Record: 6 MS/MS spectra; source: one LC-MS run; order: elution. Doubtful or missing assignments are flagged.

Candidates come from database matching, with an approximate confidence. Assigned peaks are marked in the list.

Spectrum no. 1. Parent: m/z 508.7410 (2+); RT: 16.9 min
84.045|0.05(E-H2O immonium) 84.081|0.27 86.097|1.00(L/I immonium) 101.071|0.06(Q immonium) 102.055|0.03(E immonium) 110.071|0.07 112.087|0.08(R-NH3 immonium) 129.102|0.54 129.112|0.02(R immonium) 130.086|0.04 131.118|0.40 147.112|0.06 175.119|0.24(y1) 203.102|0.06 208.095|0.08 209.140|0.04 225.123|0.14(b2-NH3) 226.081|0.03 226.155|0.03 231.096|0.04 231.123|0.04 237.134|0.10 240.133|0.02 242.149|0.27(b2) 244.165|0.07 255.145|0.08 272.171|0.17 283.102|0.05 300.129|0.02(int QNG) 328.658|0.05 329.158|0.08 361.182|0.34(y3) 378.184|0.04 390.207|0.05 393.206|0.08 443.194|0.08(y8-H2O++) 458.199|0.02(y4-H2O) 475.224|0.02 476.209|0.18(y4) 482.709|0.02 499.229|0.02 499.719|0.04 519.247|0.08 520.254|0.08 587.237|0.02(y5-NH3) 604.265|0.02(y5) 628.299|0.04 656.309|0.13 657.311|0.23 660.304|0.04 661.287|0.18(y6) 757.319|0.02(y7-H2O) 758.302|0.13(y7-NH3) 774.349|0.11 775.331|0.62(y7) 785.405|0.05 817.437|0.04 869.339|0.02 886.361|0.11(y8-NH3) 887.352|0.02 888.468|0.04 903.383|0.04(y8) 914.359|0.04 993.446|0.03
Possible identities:
1. LQNGQN[+0.9840]GER (0.98)

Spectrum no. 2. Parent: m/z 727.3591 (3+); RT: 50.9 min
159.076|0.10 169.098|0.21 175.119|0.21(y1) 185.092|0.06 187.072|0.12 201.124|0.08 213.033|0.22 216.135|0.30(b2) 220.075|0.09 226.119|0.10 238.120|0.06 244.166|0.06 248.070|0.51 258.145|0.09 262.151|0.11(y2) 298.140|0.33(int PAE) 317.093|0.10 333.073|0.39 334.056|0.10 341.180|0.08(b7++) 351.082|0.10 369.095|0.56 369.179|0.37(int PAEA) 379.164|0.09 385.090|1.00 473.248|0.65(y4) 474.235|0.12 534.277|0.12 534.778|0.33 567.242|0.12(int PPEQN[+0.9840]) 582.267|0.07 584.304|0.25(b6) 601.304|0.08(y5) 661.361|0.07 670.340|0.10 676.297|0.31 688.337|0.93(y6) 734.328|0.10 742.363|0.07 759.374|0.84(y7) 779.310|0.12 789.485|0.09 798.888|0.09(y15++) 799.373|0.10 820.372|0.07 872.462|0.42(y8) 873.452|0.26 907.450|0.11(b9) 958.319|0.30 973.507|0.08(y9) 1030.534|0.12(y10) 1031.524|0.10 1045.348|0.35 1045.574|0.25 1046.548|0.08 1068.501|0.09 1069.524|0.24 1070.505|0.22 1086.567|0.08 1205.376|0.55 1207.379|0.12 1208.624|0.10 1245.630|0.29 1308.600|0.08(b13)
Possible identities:
1. SKPAEAPPEQN[+0.9840]GTLASQPNSR (0.85)
2. none of these (0.15)

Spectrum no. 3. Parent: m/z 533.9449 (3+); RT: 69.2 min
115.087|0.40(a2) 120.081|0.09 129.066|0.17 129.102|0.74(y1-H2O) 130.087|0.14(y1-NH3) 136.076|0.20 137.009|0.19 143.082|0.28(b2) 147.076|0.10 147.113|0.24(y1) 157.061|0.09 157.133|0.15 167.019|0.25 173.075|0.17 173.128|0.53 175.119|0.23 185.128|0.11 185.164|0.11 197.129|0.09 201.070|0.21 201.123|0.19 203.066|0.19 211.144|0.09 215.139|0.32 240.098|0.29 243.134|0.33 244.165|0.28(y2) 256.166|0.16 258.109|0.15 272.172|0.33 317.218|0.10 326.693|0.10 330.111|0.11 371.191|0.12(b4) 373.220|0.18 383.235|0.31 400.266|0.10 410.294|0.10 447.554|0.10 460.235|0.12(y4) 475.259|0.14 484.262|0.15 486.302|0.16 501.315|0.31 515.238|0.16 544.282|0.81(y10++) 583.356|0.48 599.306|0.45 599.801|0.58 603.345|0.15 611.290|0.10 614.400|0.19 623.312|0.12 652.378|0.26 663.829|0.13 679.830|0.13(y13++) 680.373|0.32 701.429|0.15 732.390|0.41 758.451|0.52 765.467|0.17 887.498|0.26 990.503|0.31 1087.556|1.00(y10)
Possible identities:
1. AAVQ[+0.9840]AAEVKVDGSEPK (0.65)
2. none of these (0.35)

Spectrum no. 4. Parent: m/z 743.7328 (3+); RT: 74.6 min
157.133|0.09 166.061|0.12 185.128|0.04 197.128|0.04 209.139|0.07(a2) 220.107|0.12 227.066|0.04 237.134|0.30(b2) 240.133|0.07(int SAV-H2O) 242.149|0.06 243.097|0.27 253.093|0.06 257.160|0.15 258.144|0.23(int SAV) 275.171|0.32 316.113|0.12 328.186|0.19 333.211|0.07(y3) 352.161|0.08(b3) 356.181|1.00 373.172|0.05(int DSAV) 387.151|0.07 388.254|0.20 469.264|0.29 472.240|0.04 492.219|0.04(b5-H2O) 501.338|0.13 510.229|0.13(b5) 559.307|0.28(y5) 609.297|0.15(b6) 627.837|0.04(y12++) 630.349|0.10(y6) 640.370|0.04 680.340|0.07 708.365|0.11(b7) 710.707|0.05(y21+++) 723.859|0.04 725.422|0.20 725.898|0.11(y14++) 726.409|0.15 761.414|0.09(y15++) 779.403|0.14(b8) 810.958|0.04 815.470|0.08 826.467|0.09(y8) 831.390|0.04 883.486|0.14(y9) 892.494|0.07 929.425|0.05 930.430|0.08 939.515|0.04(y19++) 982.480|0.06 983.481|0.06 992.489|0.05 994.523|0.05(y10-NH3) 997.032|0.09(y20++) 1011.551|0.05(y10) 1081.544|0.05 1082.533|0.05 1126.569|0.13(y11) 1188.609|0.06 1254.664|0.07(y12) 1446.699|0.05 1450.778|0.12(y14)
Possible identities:
1. VHDSAVVAPVKN[+0.9840]QGPVAPESVK (0.95)

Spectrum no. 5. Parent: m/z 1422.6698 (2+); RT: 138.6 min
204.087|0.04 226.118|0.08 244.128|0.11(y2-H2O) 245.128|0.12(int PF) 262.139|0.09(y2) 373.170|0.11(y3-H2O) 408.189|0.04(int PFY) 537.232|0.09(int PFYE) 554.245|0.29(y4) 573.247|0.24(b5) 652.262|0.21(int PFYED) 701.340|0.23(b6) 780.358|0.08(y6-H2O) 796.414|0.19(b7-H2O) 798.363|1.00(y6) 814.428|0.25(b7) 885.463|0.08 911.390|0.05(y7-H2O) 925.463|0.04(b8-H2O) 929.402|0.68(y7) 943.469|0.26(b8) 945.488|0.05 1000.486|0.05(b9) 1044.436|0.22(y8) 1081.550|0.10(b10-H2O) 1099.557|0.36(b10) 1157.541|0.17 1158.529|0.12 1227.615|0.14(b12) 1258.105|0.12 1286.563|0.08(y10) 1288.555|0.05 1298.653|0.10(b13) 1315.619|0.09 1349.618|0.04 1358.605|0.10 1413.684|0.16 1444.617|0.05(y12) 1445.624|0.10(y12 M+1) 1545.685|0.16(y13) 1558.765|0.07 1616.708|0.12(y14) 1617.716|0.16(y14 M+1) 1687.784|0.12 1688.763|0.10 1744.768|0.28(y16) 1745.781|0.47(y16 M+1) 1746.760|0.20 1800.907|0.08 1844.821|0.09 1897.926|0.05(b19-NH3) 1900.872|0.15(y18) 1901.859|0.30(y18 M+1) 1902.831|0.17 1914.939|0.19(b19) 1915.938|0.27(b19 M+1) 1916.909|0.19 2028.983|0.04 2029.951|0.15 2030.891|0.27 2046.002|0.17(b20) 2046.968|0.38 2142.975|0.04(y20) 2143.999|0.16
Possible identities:
1. VDDKDKIEGVGAATSAELDMPFYEDK as its M+1 isotope (0.99)

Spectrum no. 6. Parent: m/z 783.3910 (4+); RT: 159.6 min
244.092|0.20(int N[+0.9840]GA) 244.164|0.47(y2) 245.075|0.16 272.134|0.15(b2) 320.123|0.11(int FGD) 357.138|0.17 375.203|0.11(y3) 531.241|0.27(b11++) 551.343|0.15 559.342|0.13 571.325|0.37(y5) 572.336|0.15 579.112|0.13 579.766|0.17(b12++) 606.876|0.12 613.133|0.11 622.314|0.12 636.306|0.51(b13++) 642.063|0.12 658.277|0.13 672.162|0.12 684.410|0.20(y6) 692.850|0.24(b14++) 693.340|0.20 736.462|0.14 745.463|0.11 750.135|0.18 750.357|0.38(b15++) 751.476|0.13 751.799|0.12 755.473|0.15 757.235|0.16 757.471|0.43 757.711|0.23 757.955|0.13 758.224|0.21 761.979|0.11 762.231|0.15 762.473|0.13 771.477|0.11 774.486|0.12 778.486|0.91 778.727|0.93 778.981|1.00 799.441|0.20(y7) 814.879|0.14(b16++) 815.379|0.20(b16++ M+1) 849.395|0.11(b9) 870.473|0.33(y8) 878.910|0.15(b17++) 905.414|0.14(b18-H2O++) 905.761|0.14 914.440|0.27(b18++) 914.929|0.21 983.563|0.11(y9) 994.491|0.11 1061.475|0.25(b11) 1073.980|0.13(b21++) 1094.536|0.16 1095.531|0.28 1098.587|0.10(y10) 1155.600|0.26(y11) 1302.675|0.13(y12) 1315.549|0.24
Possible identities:
1. RN[+0.9840]GAAGPHSPDPLLDEQAFGDLADLPVMPK as its M+1 isotope (0.90)

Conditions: Organisms in this study: Macaca mulatta and Rattus norvegicus. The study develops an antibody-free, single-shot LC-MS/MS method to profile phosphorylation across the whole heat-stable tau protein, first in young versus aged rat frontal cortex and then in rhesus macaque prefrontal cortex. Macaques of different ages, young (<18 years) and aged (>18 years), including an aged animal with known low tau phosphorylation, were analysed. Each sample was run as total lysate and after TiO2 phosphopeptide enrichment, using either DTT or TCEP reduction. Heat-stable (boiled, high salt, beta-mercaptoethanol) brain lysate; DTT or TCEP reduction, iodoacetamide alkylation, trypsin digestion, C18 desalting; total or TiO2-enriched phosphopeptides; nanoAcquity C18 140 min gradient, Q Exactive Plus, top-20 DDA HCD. The sample: material: dorsolateral prefrontal cortex; time: 25.3 years of age; age group: aged; extract: heat-stable fraction, total lysate (unenriched). Proteins were proteolysed with trypsin.